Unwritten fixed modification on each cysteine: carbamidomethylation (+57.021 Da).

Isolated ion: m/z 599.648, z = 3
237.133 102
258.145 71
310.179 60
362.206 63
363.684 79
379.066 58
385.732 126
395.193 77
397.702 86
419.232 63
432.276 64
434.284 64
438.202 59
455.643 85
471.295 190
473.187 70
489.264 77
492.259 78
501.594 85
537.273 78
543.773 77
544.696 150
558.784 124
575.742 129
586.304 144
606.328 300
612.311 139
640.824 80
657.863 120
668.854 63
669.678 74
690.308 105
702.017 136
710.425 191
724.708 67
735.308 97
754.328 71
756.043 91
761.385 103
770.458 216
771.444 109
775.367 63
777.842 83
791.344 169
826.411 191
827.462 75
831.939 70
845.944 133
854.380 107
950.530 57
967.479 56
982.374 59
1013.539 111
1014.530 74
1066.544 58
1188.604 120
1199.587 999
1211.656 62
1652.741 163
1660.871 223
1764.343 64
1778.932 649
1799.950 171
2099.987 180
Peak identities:
mz,ion
770.458,y7
385.732,y7++
1211.656,y11
606.328,y11++
586.304,b5
640.824,b11++
258.145,y2-H2O
397.702,b7-H2O++
Peptide call: HSIFTPETNPRAGLEK
Probability correct: 90%
Formula: C79H125N23O25; Monoisotopic mass: 1795.9217 Da; Share of listed intensity explained: 13%; Backbone bonds with an ion: 3 of 15; Protein match: Plasminogen (PLG, P00747); Observed mass: 1795.922 Da; Order not shown by the fragments: H1-T5, P6-N9, P10-R11, A12-K16

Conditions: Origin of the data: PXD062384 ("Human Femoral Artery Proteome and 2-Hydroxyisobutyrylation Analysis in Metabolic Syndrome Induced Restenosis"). Biological source: Homo sapiens. The digestion used trypsin. These spectra were measured on timsTOF Pro. Fragments with a clear isotope pattern were recalculated as singly charged ions.